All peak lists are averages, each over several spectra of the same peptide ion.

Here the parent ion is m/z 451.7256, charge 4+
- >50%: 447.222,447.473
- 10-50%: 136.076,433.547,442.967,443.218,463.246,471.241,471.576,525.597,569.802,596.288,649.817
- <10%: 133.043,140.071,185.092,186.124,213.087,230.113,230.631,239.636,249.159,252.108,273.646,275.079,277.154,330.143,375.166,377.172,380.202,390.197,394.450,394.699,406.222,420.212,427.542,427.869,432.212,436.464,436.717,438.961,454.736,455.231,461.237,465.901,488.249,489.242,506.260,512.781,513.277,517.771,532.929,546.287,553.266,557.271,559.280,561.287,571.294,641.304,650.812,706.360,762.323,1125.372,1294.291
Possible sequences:
* QTYIC(cam)NVNHKPSNTK (99%)
Molecular formula: C76H122N24O25S
Marked peaks:
y(5): 546.287
y(5)^2+: 273.646
y(7)^2+: 406.222
y(8)^2+: 463.246
y(9)^2+: 512.781
y(10)^2+: 569.802
y(10)^3+: 380.202
y(11)^2+: 649.817
y(11)^3+: 433.547
y(12)^2+: 706.360
y(12)^3+: 471.241
y(13)^3+: 525.597
y(13)^4+: 394.450
y(14)^3+: 559.280
b(2): 230.113
b(4): 506.260
b(14)^3+: 553.266
y(4)-17: 432.212
y(8)-17^2+: 454.736
y(10)-17^2+: 561.287
y(11)-17^2+: 641.304
b(2)-17: 213.087
b(3)-18: 375.166
b(4)-18: 488.249
b(6)-18: 762.323
prec-18^4+: 447.222
prec-17^4+: 447.473
internal PS: 185.092
internal YI-28: 249.159
internal NH: 252.108
internal C(cam)N: 275.079
internal YI: 277.154
imm C(cam): 133.043
imm Y: 136.076
y(13)^4+ isotope: 394.699
y(8)-17^2+ isotope: 455.231
y(12)^3+ isotope: 471.576
y(9)^2+ isotope: 513.277

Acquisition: Tandem mass spectra were obtained by HCD.